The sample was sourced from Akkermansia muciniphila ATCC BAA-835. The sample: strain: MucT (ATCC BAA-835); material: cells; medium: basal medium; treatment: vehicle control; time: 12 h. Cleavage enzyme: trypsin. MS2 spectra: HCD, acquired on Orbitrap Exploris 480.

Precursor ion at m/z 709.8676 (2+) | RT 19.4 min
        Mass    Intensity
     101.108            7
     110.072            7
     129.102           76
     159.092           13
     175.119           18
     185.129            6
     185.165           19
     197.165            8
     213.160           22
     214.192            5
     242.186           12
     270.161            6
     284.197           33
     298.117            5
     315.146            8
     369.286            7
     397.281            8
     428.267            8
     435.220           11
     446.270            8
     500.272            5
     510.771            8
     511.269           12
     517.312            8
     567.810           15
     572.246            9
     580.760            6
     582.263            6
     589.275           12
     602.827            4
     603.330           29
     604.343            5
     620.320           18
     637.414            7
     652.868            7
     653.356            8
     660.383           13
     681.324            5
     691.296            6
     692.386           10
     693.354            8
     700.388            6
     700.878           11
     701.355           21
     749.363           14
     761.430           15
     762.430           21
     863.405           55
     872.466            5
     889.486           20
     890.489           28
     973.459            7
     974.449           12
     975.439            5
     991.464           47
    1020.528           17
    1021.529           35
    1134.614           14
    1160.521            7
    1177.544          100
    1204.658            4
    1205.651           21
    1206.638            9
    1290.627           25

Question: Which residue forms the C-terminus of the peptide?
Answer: Arginine, written R.

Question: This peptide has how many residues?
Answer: It has 12 residues.

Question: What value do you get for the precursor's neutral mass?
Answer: The expression (m/z − 1.00728) × 2 evaluates to 1417.721 Da.

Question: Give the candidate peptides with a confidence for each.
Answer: KIWQNECAGTIR
Certainty: 0.99

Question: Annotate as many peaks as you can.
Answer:
a1	101.11
W immonium	159.09
y1	175.12
a2	214.19
b2	242.19
int(WQ)	315.15
b3	428.27
y4	446.27
y5	517.31
y10-17^2	580.76
y10^2	589.28
y6	620.32
precursor-17^2	701.36
y7	749.36
y8	863.41
b8	973.46
y9	991.46
y10-17	1160.52
y10	1177.54
y11	1290.63